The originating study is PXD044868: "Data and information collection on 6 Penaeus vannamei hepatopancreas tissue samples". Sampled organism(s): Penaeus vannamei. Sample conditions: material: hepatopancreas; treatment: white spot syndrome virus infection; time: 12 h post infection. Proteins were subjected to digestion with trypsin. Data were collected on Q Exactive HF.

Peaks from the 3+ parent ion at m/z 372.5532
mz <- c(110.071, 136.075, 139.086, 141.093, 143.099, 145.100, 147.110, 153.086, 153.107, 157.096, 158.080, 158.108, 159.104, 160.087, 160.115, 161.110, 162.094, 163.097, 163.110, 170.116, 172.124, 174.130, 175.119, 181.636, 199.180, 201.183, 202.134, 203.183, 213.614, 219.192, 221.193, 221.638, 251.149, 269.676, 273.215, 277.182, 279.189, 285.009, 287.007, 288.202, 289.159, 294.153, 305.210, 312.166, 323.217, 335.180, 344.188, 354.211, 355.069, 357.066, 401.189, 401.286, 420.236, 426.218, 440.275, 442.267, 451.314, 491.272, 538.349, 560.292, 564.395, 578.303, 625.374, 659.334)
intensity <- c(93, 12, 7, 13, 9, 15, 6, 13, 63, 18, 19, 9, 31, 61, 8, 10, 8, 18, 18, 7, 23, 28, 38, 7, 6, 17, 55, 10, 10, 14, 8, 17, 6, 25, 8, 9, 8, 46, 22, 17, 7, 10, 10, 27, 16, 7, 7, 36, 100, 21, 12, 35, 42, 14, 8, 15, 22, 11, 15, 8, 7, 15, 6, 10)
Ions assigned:
y(1) +R 175.119
y(2) +I 288.202
y(3) +L 401.286
y(4) +H 538.349
y(4)^2 269.676
y(5) +S 625.374
b(1) +(itraq8)-D 420.236
b(2) +A 491.272
b(3) +S 578.303
b(3)-18 560.292
imm. H 110.071
intact tag 305.210
Putative peptide: (itraq8)-DASHLIR, 99%
Molecular formula: C41[13C]7H82N15[15N]O14 | Monoisotopic mass: 1114.6402 Da | Measured neutral mass: 1114.638 Da